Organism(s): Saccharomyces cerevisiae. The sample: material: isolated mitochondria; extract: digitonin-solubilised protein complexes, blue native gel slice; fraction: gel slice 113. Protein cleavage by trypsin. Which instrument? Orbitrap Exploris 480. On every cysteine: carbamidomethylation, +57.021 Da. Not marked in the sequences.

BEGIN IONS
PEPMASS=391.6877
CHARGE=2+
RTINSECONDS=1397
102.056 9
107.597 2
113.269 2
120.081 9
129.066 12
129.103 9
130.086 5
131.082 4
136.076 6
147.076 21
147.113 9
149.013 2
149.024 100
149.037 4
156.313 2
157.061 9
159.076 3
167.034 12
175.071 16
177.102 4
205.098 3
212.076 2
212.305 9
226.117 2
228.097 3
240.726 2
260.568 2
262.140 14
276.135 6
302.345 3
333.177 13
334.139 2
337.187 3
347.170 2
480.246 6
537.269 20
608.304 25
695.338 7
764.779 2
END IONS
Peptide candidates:
#1 SSAGFADK	confident
Chemical formula: C33H51N9O13
Monoisotopic mass: 781.3606 Da
Precursor mass error: +0.3 ppm
Cleavages seen: 7 of 7
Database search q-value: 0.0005
From protein: Potassium-activated aldehyde dehydrogenase, mitochondrial (ALD4, P46367)
Organism: Saccharomyces cerevisiae
Residues whose order the peaks leave open: none
Peak annotations:
F immonium	120.081
internal AG	129.066
y1-H2O	129.103
y1-NH3	130.086
internal SA-CO	131.082
a2	147.076
y1	147.113
b2-H2O	157.061
internal SA	159.076
b2	175.071
internal GF-CO	177.102
internal GF	205.098
b3-H2O	228.097
y2	262.140
internal AGF	276.135
y3	333.177
internal FAD	334.139
internal AGFA	347.170
y4	480.246
y5	537.269
y6	608.304
y7	695.338